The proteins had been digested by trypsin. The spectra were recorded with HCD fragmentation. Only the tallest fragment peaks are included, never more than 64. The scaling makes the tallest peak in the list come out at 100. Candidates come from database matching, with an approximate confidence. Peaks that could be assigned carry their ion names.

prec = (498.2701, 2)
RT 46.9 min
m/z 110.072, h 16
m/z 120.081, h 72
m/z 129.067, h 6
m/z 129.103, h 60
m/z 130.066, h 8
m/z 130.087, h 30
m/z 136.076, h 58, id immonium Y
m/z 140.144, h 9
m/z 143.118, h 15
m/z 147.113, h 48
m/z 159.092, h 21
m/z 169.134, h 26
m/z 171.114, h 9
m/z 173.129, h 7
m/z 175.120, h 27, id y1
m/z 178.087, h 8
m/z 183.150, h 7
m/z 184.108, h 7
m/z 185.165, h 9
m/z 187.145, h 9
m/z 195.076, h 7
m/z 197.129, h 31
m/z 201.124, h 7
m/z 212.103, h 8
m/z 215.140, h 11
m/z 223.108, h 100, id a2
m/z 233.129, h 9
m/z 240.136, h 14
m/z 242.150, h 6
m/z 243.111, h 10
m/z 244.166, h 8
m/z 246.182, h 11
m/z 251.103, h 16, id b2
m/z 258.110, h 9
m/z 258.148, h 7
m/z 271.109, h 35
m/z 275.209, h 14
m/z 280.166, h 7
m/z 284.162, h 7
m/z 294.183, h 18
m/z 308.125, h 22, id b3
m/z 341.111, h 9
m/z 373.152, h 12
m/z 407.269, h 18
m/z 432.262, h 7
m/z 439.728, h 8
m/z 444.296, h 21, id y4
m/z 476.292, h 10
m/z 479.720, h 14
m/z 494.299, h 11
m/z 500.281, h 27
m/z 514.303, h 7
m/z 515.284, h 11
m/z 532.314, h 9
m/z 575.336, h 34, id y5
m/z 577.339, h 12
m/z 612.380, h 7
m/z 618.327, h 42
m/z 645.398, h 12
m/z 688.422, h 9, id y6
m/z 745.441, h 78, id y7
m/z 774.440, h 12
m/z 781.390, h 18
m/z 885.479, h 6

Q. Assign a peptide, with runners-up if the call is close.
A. SYGLMGLVR
ID confidence: 0.98
Other candidates: n/a